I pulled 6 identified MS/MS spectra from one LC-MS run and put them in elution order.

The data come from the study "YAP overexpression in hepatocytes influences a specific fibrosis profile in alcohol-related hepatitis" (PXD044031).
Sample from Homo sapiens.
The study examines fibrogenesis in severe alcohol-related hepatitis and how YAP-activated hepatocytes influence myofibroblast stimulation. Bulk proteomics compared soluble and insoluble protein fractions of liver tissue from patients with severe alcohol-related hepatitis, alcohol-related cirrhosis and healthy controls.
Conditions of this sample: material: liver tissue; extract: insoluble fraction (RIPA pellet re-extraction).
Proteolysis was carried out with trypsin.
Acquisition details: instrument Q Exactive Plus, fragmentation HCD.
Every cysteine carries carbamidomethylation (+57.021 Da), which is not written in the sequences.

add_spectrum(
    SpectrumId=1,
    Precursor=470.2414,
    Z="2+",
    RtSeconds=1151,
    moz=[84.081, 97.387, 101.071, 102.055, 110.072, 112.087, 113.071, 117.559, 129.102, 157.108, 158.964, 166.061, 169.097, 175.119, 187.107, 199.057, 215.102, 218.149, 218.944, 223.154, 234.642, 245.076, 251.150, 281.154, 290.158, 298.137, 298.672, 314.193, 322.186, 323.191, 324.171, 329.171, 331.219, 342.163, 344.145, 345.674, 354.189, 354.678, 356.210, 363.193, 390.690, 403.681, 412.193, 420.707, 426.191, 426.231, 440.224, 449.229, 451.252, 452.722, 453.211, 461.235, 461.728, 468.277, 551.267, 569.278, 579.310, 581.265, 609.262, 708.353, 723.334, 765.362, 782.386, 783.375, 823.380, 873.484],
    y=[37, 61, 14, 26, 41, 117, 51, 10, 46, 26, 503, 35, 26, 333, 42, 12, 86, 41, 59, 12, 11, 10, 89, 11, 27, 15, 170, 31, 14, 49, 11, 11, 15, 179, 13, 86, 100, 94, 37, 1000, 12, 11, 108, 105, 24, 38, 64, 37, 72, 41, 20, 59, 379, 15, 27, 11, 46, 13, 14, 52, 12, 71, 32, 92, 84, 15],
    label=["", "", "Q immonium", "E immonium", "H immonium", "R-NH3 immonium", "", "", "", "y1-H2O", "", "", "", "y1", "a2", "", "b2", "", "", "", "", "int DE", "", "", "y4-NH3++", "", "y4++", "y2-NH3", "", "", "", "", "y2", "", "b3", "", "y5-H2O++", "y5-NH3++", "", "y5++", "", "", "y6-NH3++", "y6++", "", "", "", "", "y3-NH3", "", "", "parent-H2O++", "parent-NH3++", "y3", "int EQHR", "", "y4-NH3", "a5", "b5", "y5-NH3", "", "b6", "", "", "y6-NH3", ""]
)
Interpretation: VDEQHRR
Reliability: high
Share of listed intensity explained: 64%
Observed mass: 938.468 Da
Order not shown by the fragments: none

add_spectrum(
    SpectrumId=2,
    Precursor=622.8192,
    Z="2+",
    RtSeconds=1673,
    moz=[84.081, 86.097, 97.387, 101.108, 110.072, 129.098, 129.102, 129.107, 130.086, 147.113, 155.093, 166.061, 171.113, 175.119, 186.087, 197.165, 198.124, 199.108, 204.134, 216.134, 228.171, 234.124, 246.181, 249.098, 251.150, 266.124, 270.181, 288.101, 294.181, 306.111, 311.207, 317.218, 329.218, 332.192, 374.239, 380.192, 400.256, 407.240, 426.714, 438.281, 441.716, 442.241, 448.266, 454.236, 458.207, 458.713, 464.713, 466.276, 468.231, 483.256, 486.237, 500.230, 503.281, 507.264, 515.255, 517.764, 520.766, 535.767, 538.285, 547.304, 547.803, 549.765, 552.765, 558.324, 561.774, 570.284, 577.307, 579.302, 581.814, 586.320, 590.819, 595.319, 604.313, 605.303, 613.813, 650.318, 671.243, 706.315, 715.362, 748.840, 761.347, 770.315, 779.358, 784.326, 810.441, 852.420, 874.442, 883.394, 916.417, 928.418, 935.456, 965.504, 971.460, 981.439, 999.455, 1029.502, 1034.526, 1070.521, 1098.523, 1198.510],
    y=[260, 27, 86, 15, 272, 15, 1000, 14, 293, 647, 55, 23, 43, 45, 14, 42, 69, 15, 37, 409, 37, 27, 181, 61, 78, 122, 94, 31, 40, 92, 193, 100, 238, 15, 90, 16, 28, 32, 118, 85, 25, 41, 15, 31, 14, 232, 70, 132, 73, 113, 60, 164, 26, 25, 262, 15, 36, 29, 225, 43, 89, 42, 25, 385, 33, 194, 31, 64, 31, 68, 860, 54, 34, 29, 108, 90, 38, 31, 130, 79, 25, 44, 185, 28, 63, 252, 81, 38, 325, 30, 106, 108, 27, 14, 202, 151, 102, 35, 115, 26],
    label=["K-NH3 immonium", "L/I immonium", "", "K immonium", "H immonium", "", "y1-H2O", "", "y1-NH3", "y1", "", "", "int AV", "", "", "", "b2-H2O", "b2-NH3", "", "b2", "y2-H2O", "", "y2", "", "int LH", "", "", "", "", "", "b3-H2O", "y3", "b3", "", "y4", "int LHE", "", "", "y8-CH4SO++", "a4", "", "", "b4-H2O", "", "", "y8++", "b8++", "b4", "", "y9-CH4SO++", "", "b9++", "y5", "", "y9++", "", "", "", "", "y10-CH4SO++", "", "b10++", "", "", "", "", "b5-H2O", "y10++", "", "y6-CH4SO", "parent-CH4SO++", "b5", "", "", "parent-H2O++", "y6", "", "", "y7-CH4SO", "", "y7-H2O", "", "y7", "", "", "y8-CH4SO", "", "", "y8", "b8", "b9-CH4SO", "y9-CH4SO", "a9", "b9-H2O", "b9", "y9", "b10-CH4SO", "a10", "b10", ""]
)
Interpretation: SKLHEM(ox)EGAVK
Reliability: high
Share of listed intensity explained: 76%
Observed mass: 1243.624 Da
Order not shown by the fragments: none

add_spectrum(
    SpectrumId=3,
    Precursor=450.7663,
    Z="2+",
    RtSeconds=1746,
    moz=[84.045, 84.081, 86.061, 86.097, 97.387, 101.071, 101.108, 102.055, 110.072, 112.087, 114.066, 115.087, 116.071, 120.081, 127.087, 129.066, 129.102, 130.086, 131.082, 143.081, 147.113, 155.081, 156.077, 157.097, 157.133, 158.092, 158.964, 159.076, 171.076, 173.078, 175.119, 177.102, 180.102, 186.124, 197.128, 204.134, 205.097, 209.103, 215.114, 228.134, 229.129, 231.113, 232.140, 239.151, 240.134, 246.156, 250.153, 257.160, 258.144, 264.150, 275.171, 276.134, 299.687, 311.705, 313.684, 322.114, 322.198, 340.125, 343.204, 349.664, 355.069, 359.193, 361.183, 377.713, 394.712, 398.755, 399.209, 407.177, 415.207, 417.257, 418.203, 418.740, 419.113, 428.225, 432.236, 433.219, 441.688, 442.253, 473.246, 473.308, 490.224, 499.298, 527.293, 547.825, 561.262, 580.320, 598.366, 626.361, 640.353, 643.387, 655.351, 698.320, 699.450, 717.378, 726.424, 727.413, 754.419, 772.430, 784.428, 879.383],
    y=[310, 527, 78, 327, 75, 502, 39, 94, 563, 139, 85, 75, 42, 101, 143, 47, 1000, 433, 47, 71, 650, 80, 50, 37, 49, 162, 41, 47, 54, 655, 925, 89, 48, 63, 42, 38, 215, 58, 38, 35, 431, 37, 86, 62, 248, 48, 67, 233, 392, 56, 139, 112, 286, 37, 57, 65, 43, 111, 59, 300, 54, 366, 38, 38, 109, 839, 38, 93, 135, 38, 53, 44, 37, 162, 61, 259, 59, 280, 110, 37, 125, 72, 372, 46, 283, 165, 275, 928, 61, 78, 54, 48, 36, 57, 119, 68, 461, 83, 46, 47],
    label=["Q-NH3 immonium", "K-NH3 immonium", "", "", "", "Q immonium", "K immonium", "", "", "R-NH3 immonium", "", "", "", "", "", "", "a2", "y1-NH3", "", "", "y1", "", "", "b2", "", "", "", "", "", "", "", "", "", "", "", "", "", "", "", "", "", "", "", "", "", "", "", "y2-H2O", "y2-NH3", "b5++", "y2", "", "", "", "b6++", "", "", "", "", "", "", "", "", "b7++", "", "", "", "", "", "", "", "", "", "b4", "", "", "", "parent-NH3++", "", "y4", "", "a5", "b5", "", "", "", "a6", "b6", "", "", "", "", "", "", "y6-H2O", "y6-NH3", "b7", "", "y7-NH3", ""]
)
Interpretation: VGRDVVQK
Reliability: high
Share of listed intensity explained: 43%
Observed mass: 899.518 Da
Order not shown by the fragments: V1-G2, R3-D4

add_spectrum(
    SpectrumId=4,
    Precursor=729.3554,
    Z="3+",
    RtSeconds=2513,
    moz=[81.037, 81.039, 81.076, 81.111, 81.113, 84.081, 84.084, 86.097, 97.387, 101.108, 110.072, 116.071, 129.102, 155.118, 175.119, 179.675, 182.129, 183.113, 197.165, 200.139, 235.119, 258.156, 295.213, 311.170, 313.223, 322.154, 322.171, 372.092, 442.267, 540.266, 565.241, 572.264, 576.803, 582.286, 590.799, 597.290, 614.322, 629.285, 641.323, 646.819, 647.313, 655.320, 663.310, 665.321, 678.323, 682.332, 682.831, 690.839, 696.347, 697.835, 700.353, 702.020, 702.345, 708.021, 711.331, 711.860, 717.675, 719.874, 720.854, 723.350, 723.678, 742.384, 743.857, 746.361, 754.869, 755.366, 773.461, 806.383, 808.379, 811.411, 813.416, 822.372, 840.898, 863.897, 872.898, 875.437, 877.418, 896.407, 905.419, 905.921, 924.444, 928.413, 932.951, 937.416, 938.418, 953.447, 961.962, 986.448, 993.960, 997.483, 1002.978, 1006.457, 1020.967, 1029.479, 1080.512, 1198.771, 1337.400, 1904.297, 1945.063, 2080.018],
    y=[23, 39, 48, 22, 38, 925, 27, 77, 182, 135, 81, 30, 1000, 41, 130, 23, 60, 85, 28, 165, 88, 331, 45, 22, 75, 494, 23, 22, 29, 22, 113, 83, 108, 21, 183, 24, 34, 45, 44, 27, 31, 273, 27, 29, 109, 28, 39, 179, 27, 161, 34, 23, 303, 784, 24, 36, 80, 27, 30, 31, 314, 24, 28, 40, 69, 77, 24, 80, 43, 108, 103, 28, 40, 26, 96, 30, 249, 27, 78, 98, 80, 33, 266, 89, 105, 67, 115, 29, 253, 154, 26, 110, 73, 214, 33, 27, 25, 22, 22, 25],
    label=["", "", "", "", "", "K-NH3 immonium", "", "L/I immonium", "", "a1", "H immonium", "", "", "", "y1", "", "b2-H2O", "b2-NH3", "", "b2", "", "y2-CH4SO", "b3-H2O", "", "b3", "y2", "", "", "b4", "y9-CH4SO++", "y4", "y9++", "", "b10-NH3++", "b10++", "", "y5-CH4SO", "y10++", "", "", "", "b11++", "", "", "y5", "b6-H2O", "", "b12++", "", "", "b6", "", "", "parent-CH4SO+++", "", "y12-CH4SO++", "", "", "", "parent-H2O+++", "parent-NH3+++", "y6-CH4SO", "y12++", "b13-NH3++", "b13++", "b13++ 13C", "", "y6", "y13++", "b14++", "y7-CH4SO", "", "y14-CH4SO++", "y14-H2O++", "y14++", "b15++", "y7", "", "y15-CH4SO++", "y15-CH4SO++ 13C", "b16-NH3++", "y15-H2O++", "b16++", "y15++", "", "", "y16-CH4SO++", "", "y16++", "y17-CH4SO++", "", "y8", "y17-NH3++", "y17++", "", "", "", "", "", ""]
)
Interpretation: KALEEETKNHEAQIQDM(ox)R
Reliability: high
Share of listed intensity explained: 71%
Observed mass: 2185.044 Da
Order not shown by the fragments: T7-K8

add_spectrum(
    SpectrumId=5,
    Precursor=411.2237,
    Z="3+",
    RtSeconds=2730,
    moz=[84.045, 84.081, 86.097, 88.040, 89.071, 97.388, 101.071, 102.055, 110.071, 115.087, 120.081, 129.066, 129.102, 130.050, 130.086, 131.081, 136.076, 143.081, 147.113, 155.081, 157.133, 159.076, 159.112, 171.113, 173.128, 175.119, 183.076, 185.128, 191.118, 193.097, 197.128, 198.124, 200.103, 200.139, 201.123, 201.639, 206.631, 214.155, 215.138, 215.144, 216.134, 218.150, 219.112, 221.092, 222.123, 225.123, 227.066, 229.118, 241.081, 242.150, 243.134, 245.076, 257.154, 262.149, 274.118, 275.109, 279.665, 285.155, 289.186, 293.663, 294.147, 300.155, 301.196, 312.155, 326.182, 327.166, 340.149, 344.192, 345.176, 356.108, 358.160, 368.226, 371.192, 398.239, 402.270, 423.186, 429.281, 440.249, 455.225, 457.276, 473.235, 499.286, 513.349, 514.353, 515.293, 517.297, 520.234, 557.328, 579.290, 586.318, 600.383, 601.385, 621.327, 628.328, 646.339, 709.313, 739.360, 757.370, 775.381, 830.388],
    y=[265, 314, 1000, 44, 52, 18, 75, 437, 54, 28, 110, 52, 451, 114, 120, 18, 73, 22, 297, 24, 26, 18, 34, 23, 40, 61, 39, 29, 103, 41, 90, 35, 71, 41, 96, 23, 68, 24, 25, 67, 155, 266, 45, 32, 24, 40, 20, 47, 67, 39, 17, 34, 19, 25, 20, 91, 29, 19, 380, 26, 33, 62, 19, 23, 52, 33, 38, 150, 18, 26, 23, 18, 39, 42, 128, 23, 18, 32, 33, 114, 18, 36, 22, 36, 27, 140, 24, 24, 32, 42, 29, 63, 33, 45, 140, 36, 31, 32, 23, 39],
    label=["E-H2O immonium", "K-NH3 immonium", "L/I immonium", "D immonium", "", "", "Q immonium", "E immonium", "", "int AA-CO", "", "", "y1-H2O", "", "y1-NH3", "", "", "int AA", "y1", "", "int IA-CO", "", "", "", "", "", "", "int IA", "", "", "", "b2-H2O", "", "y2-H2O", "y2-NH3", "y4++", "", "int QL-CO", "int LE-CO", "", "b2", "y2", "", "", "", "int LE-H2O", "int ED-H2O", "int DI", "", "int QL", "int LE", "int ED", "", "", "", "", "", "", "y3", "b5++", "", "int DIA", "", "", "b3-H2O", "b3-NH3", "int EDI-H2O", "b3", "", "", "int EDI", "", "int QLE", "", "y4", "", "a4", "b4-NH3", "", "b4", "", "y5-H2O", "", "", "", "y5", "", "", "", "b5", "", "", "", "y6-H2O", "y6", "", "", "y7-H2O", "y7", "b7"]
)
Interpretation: SKQLEEDIAAK
Reliability: high
Share of listed intensity explained: 72%
Observed mass: 1230.649 Da
Order not shown by the fragments: S1-K2

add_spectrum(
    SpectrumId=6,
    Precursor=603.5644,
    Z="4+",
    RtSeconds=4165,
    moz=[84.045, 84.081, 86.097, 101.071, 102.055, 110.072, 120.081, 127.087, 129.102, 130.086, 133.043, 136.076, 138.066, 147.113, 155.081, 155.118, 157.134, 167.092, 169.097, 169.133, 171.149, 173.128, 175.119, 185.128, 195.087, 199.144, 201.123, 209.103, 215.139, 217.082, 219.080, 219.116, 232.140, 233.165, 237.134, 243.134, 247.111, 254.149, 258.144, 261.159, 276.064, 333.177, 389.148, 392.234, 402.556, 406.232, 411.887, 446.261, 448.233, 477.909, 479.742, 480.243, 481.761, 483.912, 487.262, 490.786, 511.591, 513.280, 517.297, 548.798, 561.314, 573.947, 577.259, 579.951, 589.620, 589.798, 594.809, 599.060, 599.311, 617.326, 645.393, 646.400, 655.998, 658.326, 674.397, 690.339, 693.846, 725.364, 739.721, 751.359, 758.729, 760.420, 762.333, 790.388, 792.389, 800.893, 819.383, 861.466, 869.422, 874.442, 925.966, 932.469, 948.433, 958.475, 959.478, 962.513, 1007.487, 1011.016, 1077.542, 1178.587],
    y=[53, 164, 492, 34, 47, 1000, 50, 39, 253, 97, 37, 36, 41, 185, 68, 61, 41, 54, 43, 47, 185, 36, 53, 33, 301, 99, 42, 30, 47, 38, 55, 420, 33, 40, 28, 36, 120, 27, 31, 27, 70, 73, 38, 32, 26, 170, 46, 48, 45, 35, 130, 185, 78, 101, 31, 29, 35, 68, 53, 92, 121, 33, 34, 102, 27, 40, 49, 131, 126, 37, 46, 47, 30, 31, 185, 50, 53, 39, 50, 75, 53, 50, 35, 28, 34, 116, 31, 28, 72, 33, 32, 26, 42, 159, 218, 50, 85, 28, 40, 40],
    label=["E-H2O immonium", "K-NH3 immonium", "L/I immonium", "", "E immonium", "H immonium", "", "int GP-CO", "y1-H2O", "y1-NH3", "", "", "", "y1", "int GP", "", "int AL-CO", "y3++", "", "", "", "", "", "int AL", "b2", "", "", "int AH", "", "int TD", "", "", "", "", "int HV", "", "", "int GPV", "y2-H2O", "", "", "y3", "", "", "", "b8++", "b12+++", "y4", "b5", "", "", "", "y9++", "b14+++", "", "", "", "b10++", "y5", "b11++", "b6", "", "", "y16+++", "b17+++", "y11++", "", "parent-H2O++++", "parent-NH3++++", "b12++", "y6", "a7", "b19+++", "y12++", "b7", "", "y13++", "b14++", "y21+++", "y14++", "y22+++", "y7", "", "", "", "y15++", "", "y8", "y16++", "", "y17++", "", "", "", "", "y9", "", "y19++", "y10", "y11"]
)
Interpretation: HGPVGLLHVDAHTDTTDKALGEK
Reliability: high
Share of listed intensity explained: 64%
Observed mass: 2410.228 Da
Order not shown by the fragments: P3-V4, G21-E22